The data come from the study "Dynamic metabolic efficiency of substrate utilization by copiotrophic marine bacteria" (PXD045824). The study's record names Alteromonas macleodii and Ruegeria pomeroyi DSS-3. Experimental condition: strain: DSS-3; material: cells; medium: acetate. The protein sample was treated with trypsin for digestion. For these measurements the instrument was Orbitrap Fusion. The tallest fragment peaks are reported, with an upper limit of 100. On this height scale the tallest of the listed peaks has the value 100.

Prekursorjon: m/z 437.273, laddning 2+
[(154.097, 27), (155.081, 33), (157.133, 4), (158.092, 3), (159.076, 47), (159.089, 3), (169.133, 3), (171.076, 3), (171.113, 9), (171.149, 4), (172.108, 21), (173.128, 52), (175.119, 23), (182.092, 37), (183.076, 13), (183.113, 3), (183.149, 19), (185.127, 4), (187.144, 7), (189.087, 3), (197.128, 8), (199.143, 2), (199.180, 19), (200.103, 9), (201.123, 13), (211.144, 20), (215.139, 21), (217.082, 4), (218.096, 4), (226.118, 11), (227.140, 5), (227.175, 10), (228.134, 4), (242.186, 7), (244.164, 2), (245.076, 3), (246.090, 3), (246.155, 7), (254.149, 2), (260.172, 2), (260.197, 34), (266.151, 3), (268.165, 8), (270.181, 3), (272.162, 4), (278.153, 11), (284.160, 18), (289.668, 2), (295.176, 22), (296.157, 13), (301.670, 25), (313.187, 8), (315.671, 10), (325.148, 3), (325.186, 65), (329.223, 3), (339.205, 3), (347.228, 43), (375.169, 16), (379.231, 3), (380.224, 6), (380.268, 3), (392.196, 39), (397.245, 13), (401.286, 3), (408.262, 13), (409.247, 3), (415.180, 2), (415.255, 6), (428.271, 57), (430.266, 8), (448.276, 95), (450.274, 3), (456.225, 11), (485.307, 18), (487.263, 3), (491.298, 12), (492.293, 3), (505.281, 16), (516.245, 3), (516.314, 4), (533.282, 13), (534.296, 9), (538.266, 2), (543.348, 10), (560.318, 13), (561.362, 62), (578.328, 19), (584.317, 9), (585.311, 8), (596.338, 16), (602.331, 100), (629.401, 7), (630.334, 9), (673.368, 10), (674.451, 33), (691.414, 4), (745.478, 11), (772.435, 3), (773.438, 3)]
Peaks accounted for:
- 260.197: y2 +LK
- 347.228: y3 +S
- 448.276: y4 +T
- 561.362: y5 +L
- 674.451: y6 +L
- 745.478: y7 +A
- 200.103: b2 +QA
- 313.187: b3 +L
- 242.186: y2-H2O
- 430.266: y4-H2O
- 543.348: y5-H2O
- 182.092: b2-H2O
- 183.076: b2-NH3
- 295.176: b3-H2O
- 296.157: b3-NH3
- 408.262: b4-H2O
- 409.247: b4-NH3
- 596.338: b6-H2O
- 172.108: a2
- 428.271: precursor-H2O 2+
- 415.255: int LLTS
Peptide matches:
#1 QALLTSLK [high]
Mods: none | Elemental formula: C39H72N10O12 | Monoisotopic mass: 872.5331 Da | Share of listed intensity explained: 36% | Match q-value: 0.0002 | Protein: OmpA domain protein (SPO3631, Q5LMD3) | Location: 129-136